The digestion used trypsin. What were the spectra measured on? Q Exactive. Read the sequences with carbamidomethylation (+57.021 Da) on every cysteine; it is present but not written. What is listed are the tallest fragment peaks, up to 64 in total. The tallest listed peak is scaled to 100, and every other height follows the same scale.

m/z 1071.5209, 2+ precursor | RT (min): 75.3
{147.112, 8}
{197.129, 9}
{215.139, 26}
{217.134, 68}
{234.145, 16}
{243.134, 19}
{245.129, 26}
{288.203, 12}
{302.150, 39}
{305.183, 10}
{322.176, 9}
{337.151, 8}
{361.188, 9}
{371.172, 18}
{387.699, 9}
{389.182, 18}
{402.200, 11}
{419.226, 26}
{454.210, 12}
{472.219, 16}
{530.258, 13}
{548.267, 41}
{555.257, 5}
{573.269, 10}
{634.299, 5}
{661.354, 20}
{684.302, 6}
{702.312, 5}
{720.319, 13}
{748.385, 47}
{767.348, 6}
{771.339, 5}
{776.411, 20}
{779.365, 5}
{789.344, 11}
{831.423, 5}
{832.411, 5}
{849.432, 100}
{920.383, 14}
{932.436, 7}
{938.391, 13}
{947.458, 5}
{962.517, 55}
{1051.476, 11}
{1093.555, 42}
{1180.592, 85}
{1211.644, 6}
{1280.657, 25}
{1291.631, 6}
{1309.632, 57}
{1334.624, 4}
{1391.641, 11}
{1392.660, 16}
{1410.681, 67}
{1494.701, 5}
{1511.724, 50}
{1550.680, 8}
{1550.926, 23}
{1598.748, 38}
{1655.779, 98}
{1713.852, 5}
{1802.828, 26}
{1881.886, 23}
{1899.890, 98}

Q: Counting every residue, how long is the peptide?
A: The peptide is 20 residues long.

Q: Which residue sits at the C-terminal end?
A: That is lysine (K).

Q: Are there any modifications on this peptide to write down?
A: No, none.

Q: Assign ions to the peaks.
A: y1+ +K 147.112, y2+ +S 234.145, y3+ +A 305.183, y4+ +N 419.226, y5+ +E 548.267, y6+ +I 661.354, y7+ +S 748.385, y8+ +T 849.432, y9+ +I 962.517, y10+ +M 1093.555, y11+ +S 1180.592, y12+ +E 1309.632, y13+ +T 1410.681, y14+ +T 1511.724, y15+ +S 1598.748, y16+ +G 1655.779, y18+ +PF 1899.890, b2+ +EL 243.134, y4-NH3+ 402.200, y5-H2O+ 530.258, y8-H2O+ 831.423, y8-NH3+ 832.411, y12-H2O+ 1291.631, y13-H2O+ 1392.660, y14-NH3+ 1494.701, y18-H2O+ 1881.886, b3-H2O+ 322.176, a2+ 215.139, int(PF-CO) 217.134, int(PF) 245.129, int(PFG) 302.150, int(PFGS) 389.182

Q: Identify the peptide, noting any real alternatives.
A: ELPFGSTTESMITSIENASK
Confidence: 99%
Other contenders: -

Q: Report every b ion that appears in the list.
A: b2.

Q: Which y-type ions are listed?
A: y1, y2, y3, y4, y5, y6, y7, y8, y9, y10, y11, y12, y13, y14, y15, y16 and y18.

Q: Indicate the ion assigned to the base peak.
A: You are looking at y8+ at m/z 849.432, which corresponds to the last 8 residues (TSIENASK), charge 1+.

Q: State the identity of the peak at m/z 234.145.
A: Ion: y2+. m/z: 234.145. Corresponds to the last 2 residues (SK), charge 1+.